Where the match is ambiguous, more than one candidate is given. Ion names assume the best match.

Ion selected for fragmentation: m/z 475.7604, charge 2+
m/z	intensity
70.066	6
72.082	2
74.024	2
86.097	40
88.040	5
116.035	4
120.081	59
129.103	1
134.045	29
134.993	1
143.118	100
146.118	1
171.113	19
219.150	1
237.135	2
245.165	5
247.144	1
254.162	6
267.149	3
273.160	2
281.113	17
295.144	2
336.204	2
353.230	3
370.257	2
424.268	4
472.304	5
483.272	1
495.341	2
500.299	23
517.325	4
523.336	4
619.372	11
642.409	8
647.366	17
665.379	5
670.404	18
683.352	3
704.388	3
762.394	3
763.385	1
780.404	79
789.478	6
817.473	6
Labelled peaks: 134.045 y1 +D; 281.113 y2 +F; 683.352 y5 +RVF; 780.404 y6 +P; 171.113 b2 +GL; 424.268 b4 +PR; 523.336 b5 +V; 670.404 b6 +F; 817.473 b7 +F; 116.035 y1-H2O; 762.394 y6-H2O; 763.385 y6-NH3; 143.118 a2; 495.341 a5; 642.409 a6; 789.478 a7; 219.150 internal VF-CO; 247.144 internal VF; 254.162 internal PR; 267.149 internal FF-CO; 295.144 internal FF; 353.230 internal PRV; 500.299 internal PRVF; 647.366 internal PRVFF; 70.066 Imm-P; 72.082 Imm-V; 86.097 Imm-L/I; 88.040 Imm-D; 120.081 Imm-F
Possible identities: {"GLPRVFFD": "99%"}
PTMs: none; Monoisotopic mass: 949.5022 Da; Precursor mass error: +4.3 ppm; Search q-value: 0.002; Taxon: Tenebrio molitor

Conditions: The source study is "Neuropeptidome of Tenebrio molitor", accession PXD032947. Taxonomy: Tenebrio molitor. No enzymatic digestion preceded the measurement of these peptides. For these measurements the instrument was Q Exactive.